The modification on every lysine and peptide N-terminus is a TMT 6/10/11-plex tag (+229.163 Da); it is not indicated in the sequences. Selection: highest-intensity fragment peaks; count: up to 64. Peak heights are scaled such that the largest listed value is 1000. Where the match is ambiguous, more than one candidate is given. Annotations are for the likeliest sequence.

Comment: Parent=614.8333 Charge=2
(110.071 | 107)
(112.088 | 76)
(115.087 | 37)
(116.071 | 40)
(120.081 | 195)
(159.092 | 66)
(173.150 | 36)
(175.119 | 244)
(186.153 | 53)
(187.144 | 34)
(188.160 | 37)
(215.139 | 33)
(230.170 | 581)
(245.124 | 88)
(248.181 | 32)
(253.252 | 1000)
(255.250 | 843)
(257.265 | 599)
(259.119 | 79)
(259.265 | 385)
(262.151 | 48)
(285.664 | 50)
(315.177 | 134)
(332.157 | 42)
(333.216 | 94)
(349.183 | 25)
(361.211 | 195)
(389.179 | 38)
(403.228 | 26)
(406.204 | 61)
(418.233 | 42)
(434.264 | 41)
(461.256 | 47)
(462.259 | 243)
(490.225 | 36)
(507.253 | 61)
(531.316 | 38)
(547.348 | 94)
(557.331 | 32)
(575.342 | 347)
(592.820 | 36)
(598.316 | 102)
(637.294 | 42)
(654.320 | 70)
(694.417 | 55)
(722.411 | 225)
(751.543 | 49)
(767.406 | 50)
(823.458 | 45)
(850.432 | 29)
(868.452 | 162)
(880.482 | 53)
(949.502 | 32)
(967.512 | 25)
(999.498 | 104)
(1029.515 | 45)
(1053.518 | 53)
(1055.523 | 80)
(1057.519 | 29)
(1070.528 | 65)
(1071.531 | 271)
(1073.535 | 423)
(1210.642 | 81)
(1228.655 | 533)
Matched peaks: 230.170 = tag ion, 1228.655 = precursor+, 575.342 = b3+, 175.119 = y1+, 462.259 = b2+, 722.411 = b4+, 120.081 = Imm-F, 361.211 = b1+, 868.452 = y8+, 333.216 = a1+, 547.348 = a3+, 245.124 = y2-NH3+, 112.088 = Imm-R-NH3, 654.320 = y6+, 507.253 = y5+, 406.204 = y4+, 694.417 = a4+, 880.482 = b6+, 767.406 = y7+, 262.151 = y2+, 823.458 = b5+, 637.294 = y6-NH3+, 332.157 = y3-NH3+, 434.264 = a2+, 389.179 = y4-NH3+, 490.225 = y5-NH3+, 557.331 = b3-H2O+, 949.502 = b7-H2O+, 349.183 = y3+, 967.512 = b7+
What it could be:
1. MTLFTGSSR [0.99]
Protein's organism: Pisum sativum
Neutral mass: 1227.652 Da
Order not shown by the fragments: none

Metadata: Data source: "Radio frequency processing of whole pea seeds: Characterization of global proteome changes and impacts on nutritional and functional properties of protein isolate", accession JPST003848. Organism of origin: Lathyrus oleraceus subsp. oleraceus. Conditions of this sample: material: seed protein isolate. The protein sample was treated with trypsin for digestion. The instrument was Q Exactive.